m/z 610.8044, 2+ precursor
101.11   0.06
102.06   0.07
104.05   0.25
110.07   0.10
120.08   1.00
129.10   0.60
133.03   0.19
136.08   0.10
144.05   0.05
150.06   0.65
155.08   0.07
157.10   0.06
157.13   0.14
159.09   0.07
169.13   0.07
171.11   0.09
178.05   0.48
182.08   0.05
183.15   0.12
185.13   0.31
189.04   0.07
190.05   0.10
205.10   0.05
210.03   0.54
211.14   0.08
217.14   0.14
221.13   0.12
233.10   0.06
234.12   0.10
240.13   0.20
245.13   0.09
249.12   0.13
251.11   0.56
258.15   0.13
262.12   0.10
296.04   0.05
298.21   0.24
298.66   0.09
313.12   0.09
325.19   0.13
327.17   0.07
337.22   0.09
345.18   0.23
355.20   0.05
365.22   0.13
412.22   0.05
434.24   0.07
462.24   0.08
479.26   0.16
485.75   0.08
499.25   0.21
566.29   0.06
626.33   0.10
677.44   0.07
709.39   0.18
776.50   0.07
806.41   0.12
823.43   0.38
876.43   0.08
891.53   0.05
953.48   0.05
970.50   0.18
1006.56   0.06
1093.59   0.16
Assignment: KESPGPLNFTM
How sure: 0.99
Elemental formula: C54H85N13O17S
Calculated mass: 1219.5907 Da
Precursor error: +2.9 ppm
Bonds covered: 8 of 10
What each peak is: 101.11 a1, 102.06 imm E, 104.05 imm M, 120.08 imm F, 150.06 y1, 155.08 PG internal, 183.15 PL-CO internal, 211.14 PL internal, 221.13 FT-CO internal, 233.10 y2-H2O, 234.12 NF-CO internal, 240.13 b2-H2O, 249.12 FT internal, 251.11 y2, 258.15 b2, 262.12 NF internal, 298.66 b6^2, 325.19 PLN internal, 327.17 b3-H2O, 345.18 b3, 355.20 b7^2, 365.22 PGPL internal, 412.22 b8^2, 479.26 PGPLN internal, 485.75 b9^2, 499.25 b5, 626.33 PGPLNF internal, 709.39 b7, 806.41 b8-NH3, 823.43 b8, 876.43 y8, 953.48 b9-NH3, 970.50 b9

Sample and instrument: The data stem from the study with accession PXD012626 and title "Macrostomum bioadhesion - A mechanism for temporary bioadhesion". The sample was sourced from Macrostomum lignano. Sample details: strain: DV1; material: tail tissue; extract: deglycosylated. Enzymatic digestion was performed using Lys-N. Fragmentation was carried out by HCD, with Q Exactive as the instrument.